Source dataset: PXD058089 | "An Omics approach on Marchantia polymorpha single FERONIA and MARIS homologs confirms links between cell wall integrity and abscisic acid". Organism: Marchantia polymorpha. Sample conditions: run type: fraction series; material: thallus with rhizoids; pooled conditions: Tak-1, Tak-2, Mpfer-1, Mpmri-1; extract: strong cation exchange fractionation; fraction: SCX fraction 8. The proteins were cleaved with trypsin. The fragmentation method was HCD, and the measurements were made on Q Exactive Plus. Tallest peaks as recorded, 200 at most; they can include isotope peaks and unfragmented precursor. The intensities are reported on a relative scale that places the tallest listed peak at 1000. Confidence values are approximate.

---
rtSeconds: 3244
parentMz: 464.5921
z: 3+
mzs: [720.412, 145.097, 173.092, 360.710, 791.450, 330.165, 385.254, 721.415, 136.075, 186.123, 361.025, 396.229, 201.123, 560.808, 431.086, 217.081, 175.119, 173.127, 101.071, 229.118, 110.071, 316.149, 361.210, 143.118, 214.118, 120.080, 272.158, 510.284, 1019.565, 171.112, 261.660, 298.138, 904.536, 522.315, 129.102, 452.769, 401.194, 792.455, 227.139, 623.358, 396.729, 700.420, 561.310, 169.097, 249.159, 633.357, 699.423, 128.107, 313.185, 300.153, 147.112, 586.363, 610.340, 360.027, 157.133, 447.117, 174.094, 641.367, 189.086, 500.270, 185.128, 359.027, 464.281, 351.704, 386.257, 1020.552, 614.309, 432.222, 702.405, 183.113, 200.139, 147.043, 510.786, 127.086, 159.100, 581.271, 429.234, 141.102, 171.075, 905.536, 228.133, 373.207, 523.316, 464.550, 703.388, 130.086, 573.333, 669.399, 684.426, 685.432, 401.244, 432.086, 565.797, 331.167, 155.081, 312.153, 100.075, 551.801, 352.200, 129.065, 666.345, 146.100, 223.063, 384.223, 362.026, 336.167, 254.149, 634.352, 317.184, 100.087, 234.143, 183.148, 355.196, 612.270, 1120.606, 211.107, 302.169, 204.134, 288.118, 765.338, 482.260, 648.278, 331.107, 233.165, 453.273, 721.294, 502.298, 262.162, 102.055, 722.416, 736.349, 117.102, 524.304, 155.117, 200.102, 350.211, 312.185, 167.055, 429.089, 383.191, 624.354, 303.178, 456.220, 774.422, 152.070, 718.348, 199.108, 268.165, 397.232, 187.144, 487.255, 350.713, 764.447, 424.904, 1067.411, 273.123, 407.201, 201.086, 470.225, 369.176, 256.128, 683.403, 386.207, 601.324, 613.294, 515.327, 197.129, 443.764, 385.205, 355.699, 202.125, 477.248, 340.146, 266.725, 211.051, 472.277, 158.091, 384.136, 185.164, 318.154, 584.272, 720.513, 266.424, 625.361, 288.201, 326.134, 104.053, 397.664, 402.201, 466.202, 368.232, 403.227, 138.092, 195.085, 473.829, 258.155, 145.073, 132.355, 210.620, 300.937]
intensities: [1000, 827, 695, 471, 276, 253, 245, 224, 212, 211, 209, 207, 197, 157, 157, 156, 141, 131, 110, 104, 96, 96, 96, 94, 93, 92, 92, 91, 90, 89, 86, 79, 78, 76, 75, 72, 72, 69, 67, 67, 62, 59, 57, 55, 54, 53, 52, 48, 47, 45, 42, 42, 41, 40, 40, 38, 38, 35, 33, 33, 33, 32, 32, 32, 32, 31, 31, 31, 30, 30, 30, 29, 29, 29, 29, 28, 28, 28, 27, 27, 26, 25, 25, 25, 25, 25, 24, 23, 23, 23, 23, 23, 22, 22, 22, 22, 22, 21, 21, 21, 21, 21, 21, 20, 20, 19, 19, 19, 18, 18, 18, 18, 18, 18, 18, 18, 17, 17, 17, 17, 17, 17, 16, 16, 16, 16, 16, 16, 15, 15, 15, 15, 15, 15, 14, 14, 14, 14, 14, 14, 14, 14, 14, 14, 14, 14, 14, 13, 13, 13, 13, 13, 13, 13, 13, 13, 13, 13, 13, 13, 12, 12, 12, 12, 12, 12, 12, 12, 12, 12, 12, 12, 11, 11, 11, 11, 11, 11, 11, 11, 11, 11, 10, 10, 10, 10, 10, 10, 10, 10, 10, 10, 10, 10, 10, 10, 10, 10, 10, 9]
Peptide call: TAVTDLAPTHPIR (almost certain, 99%)
Elemental formula: C61H102N18O19
Precursor mass error: -1.7 ppm
Explained intensity: 68%
Bonds covered: 11 of 12
Observed mass: 1390.754 Da
Termini: one end was not made by the enzyme
Annotated peaks: 110.071 immonium H, 141.102 internal AP-CO, 143.118 internal AV-CO, 145.097 a2, 146.100 a2 M+1, 155.081 b2-H2O, 157.133 internal LA-CO, 158.091 y1-NH3, 169.097 internal AP, 171.112 internal AV, 173.092 b2, 173.127 internal VT-CO, 174.094 b2 M+1, 175.119 y1, 183.113 internal VT-H2O, 185.128 internal LA, 189.086 internal TD-CO, 199.108 internal PT, 201.123 internal VT, 202.125 internal VT M+1, 217.081 internal TD, 229.118 internal DL, 254.149 b3-H2O, 261.660 y4²⁺, 262.162 y4²⁺ M+1, 272.158 b3, 288.201 y2, 298.138 internal VTD-H2O, 300.153 internal DLA, 303.178 y5-H2O²⁺, 312.153 internal TDL-H2O, 312.185 y5²⁺, 316.149 internal VTD, 318.154 internal PTH-H2O, 330.165 internal TDL, 331.167 internal TDL M+1, 336.167 internal PTH, 351.704 y6-H2O²⁺, 352.200 y6-NH3²⁺, 355.196 b4-H2O, 360.710 y6²⁺, 361.210 y6²⁺ M+1, 368.232 y3-NH3, 373.207 b4, 385.254 y3, 386.257 y3 M+1, 396.229 y7²⁺, 396.729 y7²⁺ M+1, 397.232 y7²⁺ M+2, 407.201 internal APTH, 429.234 internal VTDL, 443.764 y8-H2O²⁺, 452.769 y8²⁺, 453.273 y8²⁺ M+1, 470.225 b5-H2O, 510.284 y9²⁺, 510.786 y9²⁺ M+1, 522.315 y4, 523.316 y4 M+1, 551.801 y10-H2O²⁺, 560.808 y10²⁺, 561.310 y10²⁺ M+1, 610.340 y11²⁺, 623.358 y5, 702.405 y6-H2O, 703.388 y6-NH3, 720.412 y6, 721.415 y6 M+1, 722.416 y6 M+2, 774.422 y7-NH3, 791.450 y7, 792.455 y7 M+1, 904.536 y8, 905.536 y8 M+1, 1019.565 y9, 1120.606 y10